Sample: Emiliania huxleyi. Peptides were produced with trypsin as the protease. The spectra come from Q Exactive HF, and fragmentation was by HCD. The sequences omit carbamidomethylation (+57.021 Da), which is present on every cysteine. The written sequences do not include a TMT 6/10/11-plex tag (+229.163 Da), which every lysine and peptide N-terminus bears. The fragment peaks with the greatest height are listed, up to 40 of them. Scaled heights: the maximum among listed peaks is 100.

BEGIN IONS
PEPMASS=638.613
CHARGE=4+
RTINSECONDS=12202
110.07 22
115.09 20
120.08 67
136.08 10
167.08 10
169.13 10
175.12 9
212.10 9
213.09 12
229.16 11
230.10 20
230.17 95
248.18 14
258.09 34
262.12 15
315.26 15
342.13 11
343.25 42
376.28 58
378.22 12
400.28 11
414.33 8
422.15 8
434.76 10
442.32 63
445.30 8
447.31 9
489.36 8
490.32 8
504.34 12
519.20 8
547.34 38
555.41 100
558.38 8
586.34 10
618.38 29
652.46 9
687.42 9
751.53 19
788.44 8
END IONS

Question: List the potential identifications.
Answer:
1) LVLPVPCFNVINGGSHAGNK: 0.99

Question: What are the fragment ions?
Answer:
Imm-H: 110.07
Imm-F: 120.08
int. PC-CO: 230.10
tag ion: 230.17
int. PC: 258.09
int. FN: 262.12
a1: 315.26
b1: 343.25
y1: 376.28
y5++: 378.22
a2: 414.33
int. CFN: 422.15
b2: 442.32
y2: 490.32
int. PCFN: 519.20
y3: 547.34
b3: 555.41
y4: 618.38
b4: 652.46
b5: 751.53

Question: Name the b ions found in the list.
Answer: b1, b2, b3, b4 and b5.

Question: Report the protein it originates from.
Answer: phosphopyruvate hydratase (ENO1, R1ELY8), residues 165 to 184.